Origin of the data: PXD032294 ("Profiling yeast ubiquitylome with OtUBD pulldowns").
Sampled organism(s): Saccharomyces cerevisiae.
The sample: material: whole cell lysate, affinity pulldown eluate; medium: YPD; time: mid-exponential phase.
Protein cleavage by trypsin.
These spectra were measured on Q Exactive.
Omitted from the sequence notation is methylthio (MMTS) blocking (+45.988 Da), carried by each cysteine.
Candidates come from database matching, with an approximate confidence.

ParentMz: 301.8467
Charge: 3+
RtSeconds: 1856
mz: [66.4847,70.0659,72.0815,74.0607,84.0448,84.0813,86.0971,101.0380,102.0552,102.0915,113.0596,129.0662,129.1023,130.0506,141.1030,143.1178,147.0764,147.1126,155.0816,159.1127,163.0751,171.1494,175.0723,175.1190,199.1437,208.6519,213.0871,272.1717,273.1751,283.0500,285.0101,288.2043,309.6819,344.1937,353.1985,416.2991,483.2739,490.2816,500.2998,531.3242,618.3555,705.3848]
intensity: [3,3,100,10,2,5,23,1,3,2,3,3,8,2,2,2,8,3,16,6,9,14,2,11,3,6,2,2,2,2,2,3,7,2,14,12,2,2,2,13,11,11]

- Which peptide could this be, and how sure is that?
  - VVSSDLKR 0.99

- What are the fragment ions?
  72.0815 imm V | 84.0813 imm K-NH3 | 86.0971 imm L/I | 147.0764 int SS-CO | 171.1494 a2 | 175.0723 int SS | 175.1190 y1 | 199.1437 b2 | 208.6519 y3(2+) | 309.6819 y5(2+) | 344.1937 y6-H2O(2+) | 353.1985 y6(2+) | 416.2991 y3 | 531.3242 y4 | 618.3555 y5 | 705.3848 y6

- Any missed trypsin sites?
  Count: 1. Location: after K7.